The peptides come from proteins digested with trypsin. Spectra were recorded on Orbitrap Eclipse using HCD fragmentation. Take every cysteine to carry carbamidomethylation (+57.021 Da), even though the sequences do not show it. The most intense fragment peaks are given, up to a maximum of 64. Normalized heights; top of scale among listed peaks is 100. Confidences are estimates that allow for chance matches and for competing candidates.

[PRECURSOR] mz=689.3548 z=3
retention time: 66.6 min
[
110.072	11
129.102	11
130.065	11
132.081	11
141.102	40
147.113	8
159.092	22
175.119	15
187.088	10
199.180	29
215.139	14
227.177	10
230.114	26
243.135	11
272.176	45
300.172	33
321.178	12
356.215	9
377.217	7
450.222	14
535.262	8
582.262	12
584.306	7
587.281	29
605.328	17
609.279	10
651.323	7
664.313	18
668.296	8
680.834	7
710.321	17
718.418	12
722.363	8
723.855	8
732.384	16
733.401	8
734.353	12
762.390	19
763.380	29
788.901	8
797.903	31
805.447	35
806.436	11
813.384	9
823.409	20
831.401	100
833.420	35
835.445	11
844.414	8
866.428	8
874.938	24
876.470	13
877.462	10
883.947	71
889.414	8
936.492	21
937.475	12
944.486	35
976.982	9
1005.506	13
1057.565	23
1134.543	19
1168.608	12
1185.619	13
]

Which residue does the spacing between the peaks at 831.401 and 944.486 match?
The residue mass of leucine or isoleucine (L/I) is 113.084, which matches the gap of 113.085.

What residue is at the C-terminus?
Lysine (K)

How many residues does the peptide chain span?
Residue count: 19.

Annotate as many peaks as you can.
y1+ +K 147.113 | y3+ +SS 321.178 | y4+ +E 450.222 | y5+ +H 587.281 | y6+ +F 734.353 | y7+ +P 831.401 | y8+ +L 944.486 | y9+ +I 1057.565 | y10+ +Q 1185.619 | y14++ 762.390 | y15++ +A 797.903 | y16++ +A 833.420 | y17++ +T 883.947 | y18++ +W 976.982 | b2+ +LW 300.172 | y1-H2O+ 129.102 | y7-H2O+ 813.384 | y10-NH3+ 1168.608 | y10-H2O++ 584.306 | y15-H2O++ 788.901 | y17-H2O++ 874.938 | a2+ 272.176 | internal IL-CO 199.180 | internal IL 227.177 | imm H 110.072 | imm W 159.092

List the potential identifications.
{"LWTAAGSGHQILPFHESSK": "high, 99%"}

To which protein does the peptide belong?
Rho guanine nucleotide exchange factor 28 (ARHGEF28, Q8N1W1), residues 1626 to 1644.